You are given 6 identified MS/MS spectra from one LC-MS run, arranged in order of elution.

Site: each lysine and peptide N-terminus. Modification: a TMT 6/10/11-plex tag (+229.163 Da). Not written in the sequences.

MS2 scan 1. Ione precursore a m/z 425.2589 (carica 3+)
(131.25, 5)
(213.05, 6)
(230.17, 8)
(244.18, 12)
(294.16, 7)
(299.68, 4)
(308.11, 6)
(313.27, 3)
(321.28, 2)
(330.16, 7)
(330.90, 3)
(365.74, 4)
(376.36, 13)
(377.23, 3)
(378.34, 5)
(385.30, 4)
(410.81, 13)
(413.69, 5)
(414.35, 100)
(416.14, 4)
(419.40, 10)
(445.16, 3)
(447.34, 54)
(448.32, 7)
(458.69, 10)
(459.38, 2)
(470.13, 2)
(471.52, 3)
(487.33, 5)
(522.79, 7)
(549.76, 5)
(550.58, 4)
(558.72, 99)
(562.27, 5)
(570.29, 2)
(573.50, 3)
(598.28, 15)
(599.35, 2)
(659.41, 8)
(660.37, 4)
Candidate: TRQPDAK (confidence 99%)
Marked peaks:
b2²⁺	244.18
y1	376.36
y1 M+1	377.23
b5²⁺	414.35
p-H2O³⁺	419.40
y2	447.34
y2 M+1	448.32
a2	459.38
b2	487.33
y3	562.27
b3-NH3	598.28
b3-NH3 M+1	599.35
y4	659.41
y4 M+1	660.37

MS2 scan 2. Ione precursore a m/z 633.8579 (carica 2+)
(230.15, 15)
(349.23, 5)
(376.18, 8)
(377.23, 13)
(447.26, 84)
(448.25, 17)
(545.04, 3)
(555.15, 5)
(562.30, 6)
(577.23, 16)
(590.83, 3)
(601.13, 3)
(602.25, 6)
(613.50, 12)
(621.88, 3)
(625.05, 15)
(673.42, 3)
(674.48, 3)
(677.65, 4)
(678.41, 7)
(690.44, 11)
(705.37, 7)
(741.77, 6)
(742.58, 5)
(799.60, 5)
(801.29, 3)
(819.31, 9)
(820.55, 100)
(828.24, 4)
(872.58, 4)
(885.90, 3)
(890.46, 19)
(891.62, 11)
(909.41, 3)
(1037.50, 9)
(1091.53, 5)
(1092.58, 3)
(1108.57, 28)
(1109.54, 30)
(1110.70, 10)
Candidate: FAEQDAK (confidence 99%)
Marked peaks:
a1	349.23
y1	376.18
b1	377.23
y2	447.26
b2	448.25
y3	562.30
b3	577.23
p-H2O²⁺	625.05
y4-NH3	673.42
y4	690.44
b4	705.37
y5	819.31
b5	820.55
y6-H2O	872.58
y6	890.46
y6 M+1	891.62

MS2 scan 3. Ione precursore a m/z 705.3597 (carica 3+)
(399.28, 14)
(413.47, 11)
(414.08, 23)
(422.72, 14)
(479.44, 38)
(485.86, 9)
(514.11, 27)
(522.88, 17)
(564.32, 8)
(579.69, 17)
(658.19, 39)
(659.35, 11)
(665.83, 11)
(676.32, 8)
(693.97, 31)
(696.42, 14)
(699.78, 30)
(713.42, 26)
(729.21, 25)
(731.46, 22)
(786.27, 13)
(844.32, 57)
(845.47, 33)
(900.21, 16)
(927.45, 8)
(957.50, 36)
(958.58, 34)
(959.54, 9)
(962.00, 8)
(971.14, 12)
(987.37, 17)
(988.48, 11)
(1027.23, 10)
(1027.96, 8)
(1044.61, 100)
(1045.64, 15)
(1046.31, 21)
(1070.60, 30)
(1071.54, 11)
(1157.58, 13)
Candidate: ETPSSILLGSNQGSDHSR (confidence 99%)
Marked peaks:
y3	399.28
b7²⁺	479.44
y4	514.11
y10²⁺	522.88
b9²⁺	564.32
y11²⁺	579.69
y6	658.19
y6 M+1	659.35
b5-H2O	713.42
b12²⁺	729.21
b5	731.46
y7	786.27
b6	844.32
b6 M+1	845.47
y8	900.21
b16²⁺	927.45
b7	957.50
y9	987.37
y9 M+1	988.48
y10	1044.61
y10 M+1	1045.64
b8	1070.60
b8 M+1	1071.54
y11	1157.58

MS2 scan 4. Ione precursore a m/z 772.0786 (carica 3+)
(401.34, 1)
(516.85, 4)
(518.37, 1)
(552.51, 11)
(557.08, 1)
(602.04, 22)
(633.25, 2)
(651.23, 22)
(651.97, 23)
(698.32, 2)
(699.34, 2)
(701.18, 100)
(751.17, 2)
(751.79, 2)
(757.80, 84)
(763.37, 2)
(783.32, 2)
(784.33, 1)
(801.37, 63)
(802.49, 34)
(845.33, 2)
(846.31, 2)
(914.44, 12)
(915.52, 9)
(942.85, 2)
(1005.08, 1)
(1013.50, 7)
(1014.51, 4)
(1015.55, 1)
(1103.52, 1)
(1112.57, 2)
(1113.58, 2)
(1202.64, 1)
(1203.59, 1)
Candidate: IYDPQEGAVVVLPADSQQR (confidence 90%)
Marked peaks:
b7²⁺	516.85
b8²⁺	552.51
b9²⁺	602.04
b10²⁺	651.23
b11²⁺	701.18
b12²⁺	757.80
y7-H2O	783.32
y7	801.37
y7 M+1	802.49
b5	846.31
y8	914.44
y8 M+1	915.52
y9	1013.50
y10	1112.57
y10 M+1	1113.58
b9	1202.64
b9 M+1	1203.59

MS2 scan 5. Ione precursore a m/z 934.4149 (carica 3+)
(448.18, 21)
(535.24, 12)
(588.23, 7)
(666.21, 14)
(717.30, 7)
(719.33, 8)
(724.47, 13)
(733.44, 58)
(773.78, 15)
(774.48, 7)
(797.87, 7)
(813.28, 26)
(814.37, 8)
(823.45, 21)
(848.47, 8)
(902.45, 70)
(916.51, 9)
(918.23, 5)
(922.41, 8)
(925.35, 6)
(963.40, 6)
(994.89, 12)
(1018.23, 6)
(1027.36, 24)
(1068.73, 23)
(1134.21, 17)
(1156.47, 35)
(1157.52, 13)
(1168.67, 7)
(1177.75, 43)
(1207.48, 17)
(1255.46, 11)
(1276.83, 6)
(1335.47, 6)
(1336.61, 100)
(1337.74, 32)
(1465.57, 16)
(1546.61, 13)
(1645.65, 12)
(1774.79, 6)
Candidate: GTSLMEDDEEPIVEDVM(ox)MSSEGR (confidence 98%)
Marked peaks:
y4	448.18
y5	535.24
b4	588.23
y6	666.21
b11²⁺	717.30
b5	719.33
y13-H2O²⁺	724.47
y13²⁺	733.44
b12²⁺	773.78
y14²⁺	797.87
y7	813.28
y7 M+1	814.37
b13²⁺	823.45
b6	848.47
b7	963.40
b16²⁺	994.89
y9	1027.36
b17²⁺	1068.73
b18²⁺	1134.21
y10	1156.47
y10 M+1	1157.52
b19-H2O²⁺	1168.67
b19²⁺	1177.75
b9 or y21²⁺	1207.48
y11	1255.46
b10	1336.61
b10 M+1	1337.74
y13	1465.57
b12	1546.61
b13	1645.65
b14	1774.79

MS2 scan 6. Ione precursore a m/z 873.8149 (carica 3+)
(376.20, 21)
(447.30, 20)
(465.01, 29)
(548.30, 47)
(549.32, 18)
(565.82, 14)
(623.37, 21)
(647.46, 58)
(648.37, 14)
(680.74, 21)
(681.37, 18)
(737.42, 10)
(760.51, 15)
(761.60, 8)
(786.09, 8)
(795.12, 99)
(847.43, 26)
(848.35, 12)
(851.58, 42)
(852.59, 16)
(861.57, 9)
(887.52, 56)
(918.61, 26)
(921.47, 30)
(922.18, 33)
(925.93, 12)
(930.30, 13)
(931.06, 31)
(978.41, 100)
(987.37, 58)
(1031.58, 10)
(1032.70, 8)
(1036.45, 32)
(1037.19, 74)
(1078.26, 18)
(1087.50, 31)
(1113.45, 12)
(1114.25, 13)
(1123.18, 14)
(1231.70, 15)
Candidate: EKPDSDDDLDIASLVTAK (confidence 99%)
Marked peaks:
y1	376.20
y2	447.30
b4²⁺	465.01
y3	548.30
y3 M+1	549.32
b6²⁺	565.82
b7²⁺	623.37
y4	647.46
y4 M+1	648.37
b8²⁺	680.74
b9²⁺	737.42
y5	760.51
y5 M+1	761.60
b10-H2O²⁺	786.09
b10²⁺	795.12
y6	847.43
y6 M+1	848.35
b11²⁺	851.58
y7	918.61
b13-H2O²⁺	921.47
b13²⁺	930.30
b14²⁺	987.37
y8	1031.58
y8 M+1	1032.70
b15²⁺	1036.45
b16-H2O²⁺	1078.26
b16²⁺	1087.50

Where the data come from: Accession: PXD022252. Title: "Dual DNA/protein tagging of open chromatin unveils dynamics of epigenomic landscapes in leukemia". Biological source: Homo sapiens. Sample details: material: nuclear lysate; extract: streptavidin enrichment of biotin-tagged chromatin proteins. Enzyme: trypsin. Acquisition details: instrument LTQ Orbitrap, fragmentation CID. Low-resolution MS/MS; allow 0.5 m/z on fragment masses.